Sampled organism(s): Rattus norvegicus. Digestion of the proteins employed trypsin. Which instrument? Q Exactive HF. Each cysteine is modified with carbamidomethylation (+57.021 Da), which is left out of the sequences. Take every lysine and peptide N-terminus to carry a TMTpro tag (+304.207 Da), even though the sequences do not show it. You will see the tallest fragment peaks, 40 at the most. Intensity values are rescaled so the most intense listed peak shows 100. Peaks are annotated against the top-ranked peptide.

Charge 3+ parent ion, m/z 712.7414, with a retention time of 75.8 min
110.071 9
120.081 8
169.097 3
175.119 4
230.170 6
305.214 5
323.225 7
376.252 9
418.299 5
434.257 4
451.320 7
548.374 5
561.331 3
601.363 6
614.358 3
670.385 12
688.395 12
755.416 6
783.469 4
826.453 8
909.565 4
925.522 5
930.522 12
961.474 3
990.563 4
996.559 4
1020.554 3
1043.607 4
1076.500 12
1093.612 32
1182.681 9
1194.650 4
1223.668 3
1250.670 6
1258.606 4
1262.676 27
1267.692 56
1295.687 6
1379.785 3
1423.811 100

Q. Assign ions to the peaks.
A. 175.119 is y1 +R, 561.331 is y5, 755.416 is y7 +GH, 826.453 is y8 +A, 925.522 is y9 +V, 996.559 is y10 +A, 1093.612 is y11 +P, 376.252 is b1 +A, 601.363 is b3 +PQ, 688.395 is b4 +S, 930.522 is b6 +IE, 1043.607 is b7 +L, 670.385 is b4-H2O, 783.469 is b5-H2O, 110.071 is Imm-H, 305.214 is tag ion

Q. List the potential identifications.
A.
1. APQSIELPAVAGHTLTAR (confidence 0.99)

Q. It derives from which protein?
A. Multiple epidermal growth factor-like domains protein 8 (Megf8, Q9QYP0), residues 1611 to 1628 (not unique: other genes encoding it, 1).

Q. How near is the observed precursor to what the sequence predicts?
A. Theoretical m/z = 712.7414, thus error = 0.0 ppm.